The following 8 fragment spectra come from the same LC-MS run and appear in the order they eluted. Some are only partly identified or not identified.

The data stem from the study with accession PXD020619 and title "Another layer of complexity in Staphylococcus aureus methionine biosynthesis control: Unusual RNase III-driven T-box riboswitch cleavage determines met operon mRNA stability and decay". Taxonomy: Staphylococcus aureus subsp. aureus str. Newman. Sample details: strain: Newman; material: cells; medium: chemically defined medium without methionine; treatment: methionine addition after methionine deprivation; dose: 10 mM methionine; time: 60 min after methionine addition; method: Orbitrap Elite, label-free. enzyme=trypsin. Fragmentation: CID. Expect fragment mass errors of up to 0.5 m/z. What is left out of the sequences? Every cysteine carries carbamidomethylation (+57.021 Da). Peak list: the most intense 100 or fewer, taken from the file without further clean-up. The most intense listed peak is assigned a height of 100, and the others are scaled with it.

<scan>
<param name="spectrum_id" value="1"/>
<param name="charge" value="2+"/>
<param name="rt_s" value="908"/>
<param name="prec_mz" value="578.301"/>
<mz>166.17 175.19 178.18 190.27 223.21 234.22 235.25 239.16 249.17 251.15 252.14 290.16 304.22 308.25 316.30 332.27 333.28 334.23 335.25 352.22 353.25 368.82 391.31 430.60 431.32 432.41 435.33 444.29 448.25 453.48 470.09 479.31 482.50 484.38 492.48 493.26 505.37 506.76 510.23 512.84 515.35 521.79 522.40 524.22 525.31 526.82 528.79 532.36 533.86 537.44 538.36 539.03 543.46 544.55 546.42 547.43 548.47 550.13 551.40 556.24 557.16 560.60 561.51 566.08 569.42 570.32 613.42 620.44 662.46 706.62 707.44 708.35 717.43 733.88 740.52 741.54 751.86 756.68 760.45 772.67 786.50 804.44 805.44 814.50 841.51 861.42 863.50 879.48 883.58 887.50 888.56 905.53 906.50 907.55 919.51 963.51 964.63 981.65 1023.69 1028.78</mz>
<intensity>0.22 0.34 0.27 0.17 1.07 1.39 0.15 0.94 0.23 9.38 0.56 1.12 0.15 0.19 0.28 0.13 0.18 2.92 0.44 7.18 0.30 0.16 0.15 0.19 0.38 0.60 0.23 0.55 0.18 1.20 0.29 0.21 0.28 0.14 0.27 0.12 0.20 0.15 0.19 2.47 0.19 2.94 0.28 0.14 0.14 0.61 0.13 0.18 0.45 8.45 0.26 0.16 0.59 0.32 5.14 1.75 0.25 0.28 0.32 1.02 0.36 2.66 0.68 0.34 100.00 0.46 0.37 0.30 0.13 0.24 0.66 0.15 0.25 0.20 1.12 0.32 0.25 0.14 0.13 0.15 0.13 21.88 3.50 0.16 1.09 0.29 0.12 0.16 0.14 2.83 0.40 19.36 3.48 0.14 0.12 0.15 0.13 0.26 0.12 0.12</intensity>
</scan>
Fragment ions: 804.44 y7, 905.53 y8 +T, 521.79 y9 2+ +H, 251.15 b2 +IH, 352.22 b3 +T, 887.50 y8-H2O, 512.84 y9-H2O 2+, 334.23 b3-H2O, 569.42 precursor-H2O 2+, 353.25 b3 iso1, 805.44 y7 iso1, 888.56 y8-H2O iso1, 906.50 y8 iso1
Proposed sequence: IHTPSQM(ox)GIR 0.90
Elemental formula: C48H82N16O15S
Monoisotopic mass: 1154.5866 Da
Matched intensity: 79%
Order not fixed by the main ion series: P4-R10

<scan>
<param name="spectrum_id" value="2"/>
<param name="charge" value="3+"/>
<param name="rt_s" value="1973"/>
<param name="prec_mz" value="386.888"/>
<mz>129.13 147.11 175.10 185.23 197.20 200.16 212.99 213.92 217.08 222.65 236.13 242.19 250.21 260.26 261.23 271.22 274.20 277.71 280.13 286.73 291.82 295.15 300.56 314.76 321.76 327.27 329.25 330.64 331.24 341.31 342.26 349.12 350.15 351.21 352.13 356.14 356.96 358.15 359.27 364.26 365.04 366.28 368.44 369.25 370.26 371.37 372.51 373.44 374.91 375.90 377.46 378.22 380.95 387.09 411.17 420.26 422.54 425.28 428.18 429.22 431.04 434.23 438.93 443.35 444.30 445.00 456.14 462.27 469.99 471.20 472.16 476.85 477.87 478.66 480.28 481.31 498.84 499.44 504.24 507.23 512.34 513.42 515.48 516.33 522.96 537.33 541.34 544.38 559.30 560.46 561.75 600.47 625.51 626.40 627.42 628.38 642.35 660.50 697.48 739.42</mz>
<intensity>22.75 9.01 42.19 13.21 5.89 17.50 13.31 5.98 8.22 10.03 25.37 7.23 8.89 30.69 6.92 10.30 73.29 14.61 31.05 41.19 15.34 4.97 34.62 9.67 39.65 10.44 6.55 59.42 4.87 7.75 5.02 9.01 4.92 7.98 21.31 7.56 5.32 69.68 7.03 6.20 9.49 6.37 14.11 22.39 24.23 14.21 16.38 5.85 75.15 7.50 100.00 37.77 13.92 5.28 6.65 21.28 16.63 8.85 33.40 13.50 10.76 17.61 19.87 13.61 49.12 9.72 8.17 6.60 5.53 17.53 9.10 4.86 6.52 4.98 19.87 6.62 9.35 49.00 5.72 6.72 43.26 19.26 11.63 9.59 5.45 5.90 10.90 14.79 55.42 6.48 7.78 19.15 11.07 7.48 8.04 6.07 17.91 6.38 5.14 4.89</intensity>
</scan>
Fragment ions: 175.10 y1 +R, 274.20 y2 +V, 444.30 y4 +GL, 559.30 y5 +D, 280.13 y5 2+, 660.50 y6 +T, 330.64 y6 2+, 480.28 y9 2+ +EGI, 544.38 y10 2+ +K, 200.16 b2 +AK, 329.25 b3 +E, 250.21 b5 2+ +GI, 300.56 b6 2+ +T, 358.15 b7 2+ +D, 443.35 b9 2+ +GL, 370.26 y3-NH3, 369.25 y3-H2O or b4-NH3, 560.46 y5 iso1
Proposed sequence: AKEGITDGLVR 0.99
Elemental formula: C49H87N15O17
Monoisotopic mass: 1157.6404 Da
Matched intensity: 32%
Order not fixed by the main ion series: G4-I5, G8-L9

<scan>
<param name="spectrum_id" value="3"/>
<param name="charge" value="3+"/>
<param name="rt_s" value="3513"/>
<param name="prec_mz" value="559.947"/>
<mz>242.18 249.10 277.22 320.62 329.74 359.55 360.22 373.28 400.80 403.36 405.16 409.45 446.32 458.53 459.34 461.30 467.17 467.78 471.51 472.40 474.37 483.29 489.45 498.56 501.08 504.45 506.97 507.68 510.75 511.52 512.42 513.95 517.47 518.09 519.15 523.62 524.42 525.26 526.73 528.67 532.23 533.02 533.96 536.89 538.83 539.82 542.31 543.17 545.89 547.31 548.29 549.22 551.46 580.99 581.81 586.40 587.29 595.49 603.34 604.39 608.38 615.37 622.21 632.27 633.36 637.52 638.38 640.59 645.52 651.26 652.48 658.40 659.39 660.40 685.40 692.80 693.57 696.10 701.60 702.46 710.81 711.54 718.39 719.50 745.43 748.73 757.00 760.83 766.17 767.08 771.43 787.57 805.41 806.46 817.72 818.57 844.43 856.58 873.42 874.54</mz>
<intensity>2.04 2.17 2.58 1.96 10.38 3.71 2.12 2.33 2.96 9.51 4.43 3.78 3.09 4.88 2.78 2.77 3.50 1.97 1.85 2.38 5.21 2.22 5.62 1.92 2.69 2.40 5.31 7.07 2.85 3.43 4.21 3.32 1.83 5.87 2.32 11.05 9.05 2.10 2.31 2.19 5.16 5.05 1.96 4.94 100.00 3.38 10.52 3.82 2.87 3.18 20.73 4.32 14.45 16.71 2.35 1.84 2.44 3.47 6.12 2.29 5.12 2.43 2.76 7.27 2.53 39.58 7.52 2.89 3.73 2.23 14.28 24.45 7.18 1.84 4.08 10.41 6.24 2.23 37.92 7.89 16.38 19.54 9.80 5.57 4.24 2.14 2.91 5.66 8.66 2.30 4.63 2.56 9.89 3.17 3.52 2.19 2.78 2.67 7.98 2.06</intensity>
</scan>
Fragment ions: 446.32 y4, 658.40 y6 +PD, 329.74 y6 2+, 805.41 y7 +F, 403.36 y7 2+, 523.62 y9 2+ +IQ, 580.99 y10 2+ +N, 637.52 y11 2+ +I, 701.60 y12 2+ +Q, 405.16 b3 +M(ox)EQ, 632.27 b5 +IN, 745.43 b6 +I, 873.42 b7 +Q, 766.17 y13 2+ or b13 2+, 633.36 b5 iso1, 659.39 y6 iso1, 806.46 y7 iso1, 874.54 b7 iso1
Proposed sequence: M(ox)EQINIQFPDGNKK 0.99
Elemental formula: C72H116N20O24S
Monoisotopic mass: 1676.8192 Da
Matched intensity: 31%
Order not fixed by the main ion series: M1-E2, P9-D10, G11-K14

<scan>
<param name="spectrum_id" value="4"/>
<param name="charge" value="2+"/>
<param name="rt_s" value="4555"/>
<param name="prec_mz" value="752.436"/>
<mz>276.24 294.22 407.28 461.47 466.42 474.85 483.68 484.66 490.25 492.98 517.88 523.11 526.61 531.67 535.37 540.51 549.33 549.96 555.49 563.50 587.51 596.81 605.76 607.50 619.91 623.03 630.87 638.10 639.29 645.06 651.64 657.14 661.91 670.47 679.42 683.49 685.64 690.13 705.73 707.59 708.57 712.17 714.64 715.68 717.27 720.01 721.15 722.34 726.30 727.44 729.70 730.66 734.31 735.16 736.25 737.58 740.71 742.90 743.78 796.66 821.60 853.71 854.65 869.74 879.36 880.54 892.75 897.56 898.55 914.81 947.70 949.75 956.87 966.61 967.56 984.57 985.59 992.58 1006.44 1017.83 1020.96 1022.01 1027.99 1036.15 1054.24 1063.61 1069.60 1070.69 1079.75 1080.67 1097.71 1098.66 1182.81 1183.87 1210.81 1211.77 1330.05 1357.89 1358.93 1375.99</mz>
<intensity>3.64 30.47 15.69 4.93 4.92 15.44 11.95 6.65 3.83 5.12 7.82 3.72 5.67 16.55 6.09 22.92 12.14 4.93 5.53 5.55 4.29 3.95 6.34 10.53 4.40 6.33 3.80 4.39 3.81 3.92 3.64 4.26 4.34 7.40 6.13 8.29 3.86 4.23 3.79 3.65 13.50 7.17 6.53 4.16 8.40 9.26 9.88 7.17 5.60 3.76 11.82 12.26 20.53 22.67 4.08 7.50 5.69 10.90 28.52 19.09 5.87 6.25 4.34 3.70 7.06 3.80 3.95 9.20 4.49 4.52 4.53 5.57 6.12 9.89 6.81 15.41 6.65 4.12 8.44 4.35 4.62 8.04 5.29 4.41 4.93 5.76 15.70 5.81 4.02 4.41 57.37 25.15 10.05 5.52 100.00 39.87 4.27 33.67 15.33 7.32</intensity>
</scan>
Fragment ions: 294.22 y2 +FK, 407.28 y3 +I, 607.50 y5 +SI, 708.57 y6 +T, 821.60 y7 +I, 949.75 y8 +Q, 555.49 b5, 683.49 b6 +Q, 796.66 b7 +I, 897.56 b8 +T, 984.57 b9 +S, 1097.71 b10 +I, 1210.81 b11 +I, 1357.89 b12 +F, 276.24 y2-H2O, 966.61 b9-H2O, 1079.75 b10-H2O, 1080.67 b10-NH3, 1182.81 a11, 743.78 precursor-H2O 2+, 898.55 b8 iso1, 985.59 b9 iso1, 1098.66 b10 iso1, 1211.77 b11 iso1, 1358.93 b12 iso1
Proposed sequence: GRLNNQITSIIFK 0.99
Elemental formula: C67H114N20O19
Monoisotopic mass: 1502.8569 Da
Matched intensity: 48%
Order not fixed by the main ion series: G1-N5

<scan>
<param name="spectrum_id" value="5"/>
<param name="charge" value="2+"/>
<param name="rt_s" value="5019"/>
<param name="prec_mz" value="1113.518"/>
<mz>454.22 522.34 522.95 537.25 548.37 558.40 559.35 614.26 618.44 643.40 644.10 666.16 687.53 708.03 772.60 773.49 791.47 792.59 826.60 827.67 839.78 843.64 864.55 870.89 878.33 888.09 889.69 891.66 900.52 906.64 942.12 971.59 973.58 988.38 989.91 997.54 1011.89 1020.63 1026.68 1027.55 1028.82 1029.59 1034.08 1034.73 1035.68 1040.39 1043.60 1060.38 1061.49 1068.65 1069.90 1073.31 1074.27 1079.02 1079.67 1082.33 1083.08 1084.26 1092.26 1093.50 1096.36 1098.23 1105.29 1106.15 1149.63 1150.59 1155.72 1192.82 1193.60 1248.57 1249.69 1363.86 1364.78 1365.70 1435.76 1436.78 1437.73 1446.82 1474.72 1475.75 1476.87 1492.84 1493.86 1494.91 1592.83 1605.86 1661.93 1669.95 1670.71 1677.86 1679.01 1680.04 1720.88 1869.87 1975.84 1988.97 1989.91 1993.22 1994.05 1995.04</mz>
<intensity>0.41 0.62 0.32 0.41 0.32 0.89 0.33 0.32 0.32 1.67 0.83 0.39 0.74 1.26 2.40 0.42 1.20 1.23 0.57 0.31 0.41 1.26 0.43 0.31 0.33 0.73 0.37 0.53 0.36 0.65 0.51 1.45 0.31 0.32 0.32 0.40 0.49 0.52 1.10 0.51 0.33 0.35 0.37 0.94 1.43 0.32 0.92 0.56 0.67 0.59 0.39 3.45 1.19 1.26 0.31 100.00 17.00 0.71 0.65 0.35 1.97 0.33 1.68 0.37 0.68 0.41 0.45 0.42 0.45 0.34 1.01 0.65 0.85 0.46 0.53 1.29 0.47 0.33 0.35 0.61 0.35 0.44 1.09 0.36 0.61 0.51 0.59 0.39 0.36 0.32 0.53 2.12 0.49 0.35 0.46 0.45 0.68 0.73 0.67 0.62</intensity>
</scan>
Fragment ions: none
Proposed sequence: IGDYVWEDVDKDGVQGTDSK 0.60

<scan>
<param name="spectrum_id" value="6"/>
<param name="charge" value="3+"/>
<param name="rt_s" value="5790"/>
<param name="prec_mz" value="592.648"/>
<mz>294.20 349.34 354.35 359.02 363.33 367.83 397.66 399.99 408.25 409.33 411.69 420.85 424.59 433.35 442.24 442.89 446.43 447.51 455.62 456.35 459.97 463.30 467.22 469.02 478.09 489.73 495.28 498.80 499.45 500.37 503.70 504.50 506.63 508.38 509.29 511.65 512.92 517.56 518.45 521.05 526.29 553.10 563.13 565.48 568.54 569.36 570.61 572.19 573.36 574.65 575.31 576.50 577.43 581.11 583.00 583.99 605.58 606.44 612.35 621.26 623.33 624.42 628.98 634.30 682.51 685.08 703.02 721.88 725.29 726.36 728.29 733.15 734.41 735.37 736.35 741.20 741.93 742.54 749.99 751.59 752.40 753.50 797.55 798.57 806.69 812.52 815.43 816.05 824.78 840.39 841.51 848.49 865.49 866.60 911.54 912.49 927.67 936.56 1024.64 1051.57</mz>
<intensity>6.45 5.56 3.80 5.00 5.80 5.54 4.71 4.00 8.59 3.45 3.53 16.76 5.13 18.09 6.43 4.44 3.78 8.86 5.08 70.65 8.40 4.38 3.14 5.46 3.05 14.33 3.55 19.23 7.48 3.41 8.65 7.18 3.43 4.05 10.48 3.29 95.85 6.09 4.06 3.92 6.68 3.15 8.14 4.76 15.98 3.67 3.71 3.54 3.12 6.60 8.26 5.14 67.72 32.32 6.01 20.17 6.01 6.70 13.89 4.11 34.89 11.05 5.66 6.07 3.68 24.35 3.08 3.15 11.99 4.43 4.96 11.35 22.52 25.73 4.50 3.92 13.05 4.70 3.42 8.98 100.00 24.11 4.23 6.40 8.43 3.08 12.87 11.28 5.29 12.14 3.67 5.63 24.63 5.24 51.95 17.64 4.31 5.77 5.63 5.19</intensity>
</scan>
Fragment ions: 294.20 y2 +FK, 408.25 y3 +N, 509.29 y4 +T, 623.33 y5 +N, 752.40 y6 +E, 865.49 y7 +I, 433.35 y7 2+, 936.56 y8 +A, 1051.57 y9 +D, 526.29 y9 2+, 612.35 b5, 725.29 b6 +L, 840.39 b7 +D, 420.85 b7 2+, 911.54 b8 +A, 456.35 b8 2+, 1024.64 b9 +I, 512.92 b9 2+, 577.43 b10 2+ +E, 685.08 b12 2+ +NT, 741.93 b13 2+ +N, 815.43 b14 2+ +F, 734.41 y6-H2O, 735.37 y6-NH3, 447.51 b8-H2O 2+, 568.54 b10-H2O 2+, 624.42 y5 iso1, 726.36 b6 iso1, 736.35 y6-NH3 iso1, 753.50 y6 iso1, 841.51 b7 iso1, 866.60 y7 iso1, 912.49 b8 iso1
Proposed sequence: VRQDILDAIENTNFK 0.99
Elemental formula: C77H126N22O26
Monoisotopic mass: 1774.9214 Da
Matched intensity: 65%
Order not fixed by the main ion series: V1-I5

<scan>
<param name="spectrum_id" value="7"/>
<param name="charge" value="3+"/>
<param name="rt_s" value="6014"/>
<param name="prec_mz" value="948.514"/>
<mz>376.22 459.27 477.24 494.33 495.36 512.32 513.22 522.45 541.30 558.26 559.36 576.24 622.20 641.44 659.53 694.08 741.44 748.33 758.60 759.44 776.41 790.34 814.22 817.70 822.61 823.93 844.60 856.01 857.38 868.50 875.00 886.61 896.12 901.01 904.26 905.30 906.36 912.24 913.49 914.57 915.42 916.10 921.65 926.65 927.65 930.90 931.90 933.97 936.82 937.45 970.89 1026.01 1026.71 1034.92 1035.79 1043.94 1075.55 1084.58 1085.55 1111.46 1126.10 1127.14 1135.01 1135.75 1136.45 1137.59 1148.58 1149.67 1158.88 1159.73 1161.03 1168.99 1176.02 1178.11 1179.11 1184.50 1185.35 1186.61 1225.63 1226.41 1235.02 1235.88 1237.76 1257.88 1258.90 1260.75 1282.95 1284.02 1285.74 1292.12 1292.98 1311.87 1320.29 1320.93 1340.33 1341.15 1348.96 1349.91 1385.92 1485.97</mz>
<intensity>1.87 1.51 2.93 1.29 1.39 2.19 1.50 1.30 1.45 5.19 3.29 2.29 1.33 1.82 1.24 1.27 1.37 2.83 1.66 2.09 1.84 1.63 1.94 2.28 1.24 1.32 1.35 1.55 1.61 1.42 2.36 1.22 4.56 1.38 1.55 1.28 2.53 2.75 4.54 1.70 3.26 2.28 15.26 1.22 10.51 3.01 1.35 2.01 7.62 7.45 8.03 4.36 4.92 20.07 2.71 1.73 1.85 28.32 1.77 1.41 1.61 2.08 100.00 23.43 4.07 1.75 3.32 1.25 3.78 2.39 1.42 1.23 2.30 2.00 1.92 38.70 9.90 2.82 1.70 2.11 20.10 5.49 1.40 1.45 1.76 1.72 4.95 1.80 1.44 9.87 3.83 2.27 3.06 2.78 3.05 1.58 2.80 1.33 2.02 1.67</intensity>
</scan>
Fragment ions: 1385.92 y12, 913.49 y16 2+, 970.89 y17 2+ +N, 1034.92 y18 2+ +Q, 1084.58 y19 2+ +V, 1135.01 y20 2+ +T, 1184.50 y21 2+ +V, 1235.02 y22 2+ +T, 1292.12 y23 2+ +N, 1320.29 y24 2+ +G, 477.24 b5, 576.24 b6 +V, 1186.61 b22 2+, 558.26 b6-H2O
Proposed sequence: M(ox)GGNTVTVQNLEVVQVDTENKVILVK 0.99
Elemental formula: C122H211N33O42S
Monoisotopic mass: 2842.5110 Da
Matched intensity: 50%
Order not fixed by the main ion series: M1-G2, L11-V14, Q15-V22, I23-K26

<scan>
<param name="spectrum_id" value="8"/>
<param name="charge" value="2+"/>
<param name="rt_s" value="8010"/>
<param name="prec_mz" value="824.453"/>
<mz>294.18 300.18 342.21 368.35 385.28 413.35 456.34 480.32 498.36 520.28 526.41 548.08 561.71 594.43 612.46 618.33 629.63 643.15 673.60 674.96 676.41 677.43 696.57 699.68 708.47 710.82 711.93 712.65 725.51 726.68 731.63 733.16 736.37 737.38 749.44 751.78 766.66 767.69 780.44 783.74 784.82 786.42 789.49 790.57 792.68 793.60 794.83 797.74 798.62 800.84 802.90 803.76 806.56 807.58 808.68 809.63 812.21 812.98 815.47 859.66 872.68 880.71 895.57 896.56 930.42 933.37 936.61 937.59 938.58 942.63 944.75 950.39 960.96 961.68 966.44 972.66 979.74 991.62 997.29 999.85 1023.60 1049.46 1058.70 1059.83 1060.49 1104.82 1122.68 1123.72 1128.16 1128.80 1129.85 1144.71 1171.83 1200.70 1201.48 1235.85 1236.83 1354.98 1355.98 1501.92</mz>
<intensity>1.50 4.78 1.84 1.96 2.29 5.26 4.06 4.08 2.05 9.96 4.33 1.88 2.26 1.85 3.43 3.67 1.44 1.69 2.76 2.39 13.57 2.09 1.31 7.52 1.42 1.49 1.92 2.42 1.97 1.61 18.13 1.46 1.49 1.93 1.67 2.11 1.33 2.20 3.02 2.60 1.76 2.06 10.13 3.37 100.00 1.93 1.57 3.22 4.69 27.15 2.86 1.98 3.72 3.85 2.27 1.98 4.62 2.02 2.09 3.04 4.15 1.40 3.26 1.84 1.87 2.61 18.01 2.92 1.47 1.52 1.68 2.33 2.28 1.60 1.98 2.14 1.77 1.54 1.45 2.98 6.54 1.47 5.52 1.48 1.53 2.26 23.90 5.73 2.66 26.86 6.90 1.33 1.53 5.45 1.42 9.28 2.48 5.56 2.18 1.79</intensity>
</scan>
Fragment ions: 520.28 y4, 676.41 y5 +R, 789.49 y6 +L, 936.61 y7 +F, 1122.68 y8 +W, 1235.85 y9 +L, 674.96 y10 2+ +L, 731.63 y11 2+ +L, 300.18 b3 +ADL, 413.35 b4 +L, 526.41 b5 +L, 859.66 b7 +WF, 972.66 b8 +L, 1128.80 b9 +R, 1354.98 b11 +PE, 385.28 a4, 498.36 a5, 677.43 y5 iso1, 790.57 y6 iso1, 937.59 y7 iso1, 1123.72 y8 iso1, 1129.85 b9 iso1, 1236.83 y9 iso1, 1355.98 b11 iso1
Proposed sequence: ADLLLWFLRPEM(ox)K 0.99
Elemental formula: C78H122N18O19S
Monoisotopic mass: 1646.8854 Da
Matched intensity: 38%
Order not fixed by the main ion series: A1-D2, P10-E11, M12-K13